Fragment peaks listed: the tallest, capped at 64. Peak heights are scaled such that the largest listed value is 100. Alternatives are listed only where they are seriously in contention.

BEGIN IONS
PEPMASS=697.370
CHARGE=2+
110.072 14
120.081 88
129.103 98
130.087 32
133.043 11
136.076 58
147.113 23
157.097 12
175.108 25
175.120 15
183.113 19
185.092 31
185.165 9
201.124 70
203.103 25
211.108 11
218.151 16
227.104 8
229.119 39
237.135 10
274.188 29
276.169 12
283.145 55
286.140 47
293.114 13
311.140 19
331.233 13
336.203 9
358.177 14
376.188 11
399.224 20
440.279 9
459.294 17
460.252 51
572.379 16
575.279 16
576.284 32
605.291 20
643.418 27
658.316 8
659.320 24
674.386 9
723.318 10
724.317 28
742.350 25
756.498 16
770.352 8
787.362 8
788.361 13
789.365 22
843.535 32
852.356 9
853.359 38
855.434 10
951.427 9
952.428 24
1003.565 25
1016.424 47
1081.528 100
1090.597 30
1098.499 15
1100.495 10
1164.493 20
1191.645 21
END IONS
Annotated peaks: 147.113 y1 +K, 218.151 y2 +A, 331.233 y3 +L, 459.294 y4 +Q, 572.379 y5 +I, 643.418 y6 +A, 756.498 y7 +L, 843.535 y8 +S, 1003.565 y9 +C(cam), 1090.597 y10 +S, 1191.645 y11 +T, 203.103 b2 +TT, 129.103 y1-H2O, 130.087 y1-NH3, 201.124 y2-NH3, 185.092 b2-H2O, 286.140 b3-H2O, 175.108 a2, 133.043 C(cam) immonium
Best candidate: TTTSC(cam)SLAIQLAK (99%)
Elemental formula: C58H104N16O21S
Theoretical neutral mass: 1392.7283 Da
Matched intensity: 36%
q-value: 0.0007
Protein: ArsA/GET3 Anion-transporting ATPase-like domain-containing protein (SMACR_06616, A0A8S8ZQ68)
Order not fixed by the main ion series: none

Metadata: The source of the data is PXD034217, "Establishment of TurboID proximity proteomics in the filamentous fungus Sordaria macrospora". The sample under study is from Sordaria macrospora. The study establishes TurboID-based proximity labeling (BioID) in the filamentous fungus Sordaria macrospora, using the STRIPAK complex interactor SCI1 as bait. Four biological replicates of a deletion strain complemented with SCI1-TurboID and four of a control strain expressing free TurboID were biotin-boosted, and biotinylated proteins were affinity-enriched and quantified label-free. Recorded for this sample: material: mycelium; medium: Sordaria Westergaard's medium with 50 nM biotin and 40 mg/L arginine; time: 4 days growth; treatment: biotin boost 10 µM, 30 min; extract: biotin affinity purification (Strep-Tactin). The digest was prepared with trypsin. The instrument used was Q Exactive HF. Note that fragments of known charge are reported as if singly charged.